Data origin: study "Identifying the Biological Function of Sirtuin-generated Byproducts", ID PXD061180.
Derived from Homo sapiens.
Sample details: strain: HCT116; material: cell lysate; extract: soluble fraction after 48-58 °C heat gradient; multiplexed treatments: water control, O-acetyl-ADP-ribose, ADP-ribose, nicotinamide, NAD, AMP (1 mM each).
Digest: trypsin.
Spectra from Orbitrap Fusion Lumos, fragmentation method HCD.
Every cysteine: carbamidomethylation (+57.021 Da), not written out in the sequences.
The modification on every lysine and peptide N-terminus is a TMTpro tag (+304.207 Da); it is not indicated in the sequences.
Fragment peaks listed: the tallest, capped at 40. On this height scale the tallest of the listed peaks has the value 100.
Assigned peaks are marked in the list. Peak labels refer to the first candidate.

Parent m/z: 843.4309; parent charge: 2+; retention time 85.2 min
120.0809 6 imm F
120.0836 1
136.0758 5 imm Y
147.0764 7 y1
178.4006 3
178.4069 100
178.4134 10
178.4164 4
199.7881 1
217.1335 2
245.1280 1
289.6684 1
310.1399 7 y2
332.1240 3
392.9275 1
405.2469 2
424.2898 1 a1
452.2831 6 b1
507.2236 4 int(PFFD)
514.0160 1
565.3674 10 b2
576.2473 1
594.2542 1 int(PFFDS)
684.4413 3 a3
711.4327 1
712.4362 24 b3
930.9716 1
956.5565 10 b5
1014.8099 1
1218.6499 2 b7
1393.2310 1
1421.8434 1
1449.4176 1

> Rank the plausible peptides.
FLFPFFDSAYQ
Assignment confidence: very high

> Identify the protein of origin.
Aspartate aminotransferase, cytoplasmic (GOT1, P17174), residues 217 to 227.

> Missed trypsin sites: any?
The peptide contains none.